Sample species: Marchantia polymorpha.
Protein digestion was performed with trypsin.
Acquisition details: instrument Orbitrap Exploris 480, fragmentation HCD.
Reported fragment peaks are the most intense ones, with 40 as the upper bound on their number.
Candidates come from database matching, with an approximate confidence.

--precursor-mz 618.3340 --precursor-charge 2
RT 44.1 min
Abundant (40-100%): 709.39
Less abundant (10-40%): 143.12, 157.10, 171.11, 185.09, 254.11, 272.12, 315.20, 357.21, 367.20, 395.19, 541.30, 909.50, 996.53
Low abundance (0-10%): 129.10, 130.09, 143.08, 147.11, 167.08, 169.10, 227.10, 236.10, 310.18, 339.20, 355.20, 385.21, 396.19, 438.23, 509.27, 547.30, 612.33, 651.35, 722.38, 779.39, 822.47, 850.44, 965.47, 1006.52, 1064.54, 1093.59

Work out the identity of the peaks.
m/z 147.11: y1+ +K
m/z 315.20: y3+ +PA
m/z 541.30: y5+ +PE
m/z 612.33: y6+ +A
m/z 709.39: y7+ +P
m/z 355.20: y7++
m/z 822.47: y8+ +L
m/z 909.50: y9+ +S
m/z 996.53: y10+ +S
m/z 1093.59: y11+ +P
m/z 547.30: y11++
m/z 143.08: b2+ +AA
m/z 129.10: y1-H2O+
m/z 130.09: y1-NH3+
m/z 396.19: b5-H2O+
m/z 509.27: b6-H2O+
m/z 157.10: internal-PS-CO
m/z 167.08: internal-PS-H2O
m/z 169.10: internal-AP
m/z 185.09: internal-PS
m/z 227.10: internal-PE
m/z 254.11: internal-PSS-H2O
m/z 272.12: internal-PSS
m/z 395.19: internal-PAPE

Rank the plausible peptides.
  AAPSSLPAPEPAK (99%)
Probably co-isolated: VAVDQANVQYK, charge 2, m/z 617.82; its peaks: b2+ 171.11, y2+ 310.18, b4+ 385.21, y3+ 438.23, y5+ 651.35, y6+ 722.38, y7+ 850.44, y8+ 965.47, y9+ 1064.54